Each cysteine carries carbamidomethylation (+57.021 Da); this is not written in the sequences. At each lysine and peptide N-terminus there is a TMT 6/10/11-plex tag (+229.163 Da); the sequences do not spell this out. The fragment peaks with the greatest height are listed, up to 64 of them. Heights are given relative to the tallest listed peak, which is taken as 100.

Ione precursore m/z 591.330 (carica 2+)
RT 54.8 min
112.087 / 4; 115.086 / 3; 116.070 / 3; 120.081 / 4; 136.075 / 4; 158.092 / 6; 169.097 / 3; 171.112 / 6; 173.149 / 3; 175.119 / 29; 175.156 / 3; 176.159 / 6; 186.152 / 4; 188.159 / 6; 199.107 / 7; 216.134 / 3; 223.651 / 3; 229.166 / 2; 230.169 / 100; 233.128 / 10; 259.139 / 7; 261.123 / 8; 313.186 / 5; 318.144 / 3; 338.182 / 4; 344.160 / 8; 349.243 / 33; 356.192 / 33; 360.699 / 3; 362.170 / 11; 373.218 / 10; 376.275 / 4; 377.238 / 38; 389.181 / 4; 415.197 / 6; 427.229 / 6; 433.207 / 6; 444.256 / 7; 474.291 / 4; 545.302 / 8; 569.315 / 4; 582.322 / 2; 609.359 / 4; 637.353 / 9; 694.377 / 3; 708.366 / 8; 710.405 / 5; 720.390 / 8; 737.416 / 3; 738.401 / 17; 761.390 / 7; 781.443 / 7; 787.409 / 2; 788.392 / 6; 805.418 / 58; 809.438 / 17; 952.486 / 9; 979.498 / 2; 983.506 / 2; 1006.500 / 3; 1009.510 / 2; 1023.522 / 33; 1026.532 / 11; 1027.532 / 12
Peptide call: FPYTAPTR
Confidence: 0.99
PTMs: only the fixed ones | Molecular formula: C53[13C]4H85N12[15N]O14 | Calculated monoisotopic mass: 1180.6443 Da | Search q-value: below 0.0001 | Order not fixed by the main ion series: P6-T7
Peak assignments: {"imm. R-NH3": 112.09, "imm. F": 120.08, "imm. Y": 136.08, "y1-NH3": 158.09, "internal AP": 169.10, "internal PT-CO": 171.11, "y1": 175.12, "internal PT": 199.11, "tag ion": 230.17, "internal PY-CO": 233.13, "y2-NH3": 259.14, "internal PY": 261.12, "internal PYT-H2O": 344.16, "a1": 349.24, "y3-NH3": 356.19, "internal PYT": 362.17, "y3": 373.22, "b1": 377.24, "y4-NH3": 427.23, "internal PYTA": 433.21, "y4": 444.26, "b2": 474.29, "y5": 545.30, "prec-H2O²⁺": 582.32, "a3": 609.36, "b3": 637.35, "y6": 708.37, "a4": 710.41, "b4-H2O": 720.39, "b4": 738.40, "a5": 781.44, "y7-H2O": 787.41, "y7-NH3": 788.39, "y7": 805.42, "b5": 809.44}

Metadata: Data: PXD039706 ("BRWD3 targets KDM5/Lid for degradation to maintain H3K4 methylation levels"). Biological source: Drosophila melanogaster. Sample conditions: material: embryos; time: 18-24 h after egg laying; extract: anti-HA immunoprecipitation; mixed conditions: BRWD3-HA IP and Oregon-R control IP, 3 replicates each. The digest was prepared with trypsin. The instrument was Orbitrap Fusion, and the fragmentation method was HCD.